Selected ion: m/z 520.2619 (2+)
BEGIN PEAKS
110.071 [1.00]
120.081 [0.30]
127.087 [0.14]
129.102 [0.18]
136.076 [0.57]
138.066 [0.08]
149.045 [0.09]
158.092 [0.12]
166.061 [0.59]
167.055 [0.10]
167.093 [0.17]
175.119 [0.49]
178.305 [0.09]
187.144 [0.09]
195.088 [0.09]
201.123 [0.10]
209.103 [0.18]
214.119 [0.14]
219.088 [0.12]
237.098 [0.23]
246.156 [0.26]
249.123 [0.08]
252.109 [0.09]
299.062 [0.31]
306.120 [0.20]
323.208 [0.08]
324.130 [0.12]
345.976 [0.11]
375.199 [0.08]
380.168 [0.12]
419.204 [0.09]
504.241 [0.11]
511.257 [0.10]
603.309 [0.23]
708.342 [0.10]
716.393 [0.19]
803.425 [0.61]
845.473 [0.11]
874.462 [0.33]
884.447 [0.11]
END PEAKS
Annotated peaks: 175.119: y1, 246.156: y2, 375.199: y3, 504.241: y4, 603.309: y5, 716.393: y6, 803.425: y7, 874.462: y8, 166.061: b1, 237.098: b2, 324.130: b3, 158.092: y1-NH3, 219.088: b2-H2O, 306.120: b3-H2O, 419.204: b4-H2O, 138.066: a1, 209.103: a2, 511.257: p-H2O 2+, 201.123: internal-SL, 110.071: immonium H
Suggested sequence: [+27.9949]-HASLVEEAR
Match confidence: very likely
Modified residues: formylation on the N-terminus
Calculated mass: 1038.5094 Da
Precursor error: -0.2 ppm
Matched intensity: 63%
Backbone bonds with an ion: 8 of 8
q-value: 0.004
Observed mass: 1038.509 Da
Stretches of unproven order: none

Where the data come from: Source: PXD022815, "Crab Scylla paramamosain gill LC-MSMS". The sample comes from Scylla paramamosain. Enzyme used for proteolysis: trypsin. Fragmentation was carried out by HCD, with Orbitrap Fusion Lumos as the instrument.